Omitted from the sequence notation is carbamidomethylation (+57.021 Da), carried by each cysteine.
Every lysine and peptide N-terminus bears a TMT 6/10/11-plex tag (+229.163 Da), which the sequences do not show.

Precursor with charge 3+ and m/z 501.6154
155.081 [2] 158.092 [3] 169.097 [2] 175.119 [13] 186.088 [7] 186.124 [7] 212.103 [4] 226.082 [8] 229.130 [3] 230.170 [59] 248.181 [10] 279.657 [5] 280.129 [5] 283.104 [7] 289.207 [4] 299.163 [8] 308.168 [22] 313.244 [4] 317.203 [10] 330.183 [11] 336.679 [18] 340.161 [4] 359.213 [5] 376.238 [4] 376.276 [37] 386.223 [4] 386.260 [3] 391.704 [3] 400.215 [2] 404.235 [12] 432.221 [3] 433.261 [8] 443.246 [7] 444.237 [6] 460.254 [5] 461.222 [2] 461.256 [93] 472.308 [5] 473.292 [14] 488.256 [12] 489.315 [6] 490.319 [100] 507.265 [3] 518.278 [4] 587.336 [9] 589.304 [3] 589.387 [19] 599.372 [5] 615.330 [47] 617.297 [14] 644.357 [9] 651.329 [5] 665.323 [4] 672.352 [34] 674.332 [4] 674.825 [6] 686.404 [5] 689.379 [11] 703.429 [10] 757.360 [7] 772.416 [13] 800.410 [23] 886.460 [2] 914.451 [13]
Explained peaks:
376.276 → y1
490.319 → y2
589.387 → y3
703.429 → y4
317.203 → b1
404.235 → b2
461.256 → b3
615.330 → b5
672.352 → b6
800.410 → b7
914.451 → b8
472.308 → y2-18
473.292 → y2-17
686.404 → y4-17
386.223 → b2-18
443.246 → b3-18
289.207 → a1
376.238 → a2
433.261 → a3
587.336 → a5
644.357 → a6
772.416 → a7
886.460 → a8
155.081 → int GP
158.092 → int GQ-28
186.088 → int GQ
212.103 → int GPG
340.161 → int PGGQ
230.170 → tag ion
Match: SSGPGGQNVNK, 99%
Modified residues: only the fixed ones
Formula: C57[13C]8H109N17[15N]2O21
Mass error: -0.7 ppm
Matched intensity: 70%
Backbone bonds with an ion: 9 of 10
From protein: Large ribosomal subunit protein mL62 (MRPL58, Q14197)
Neutral mass: 1501.824 Da

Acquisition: Sample source (organism): Homo sapiens. The proteins underwent trypsin digestion. Instrument and fragmentation method: Q Exactive, HCD.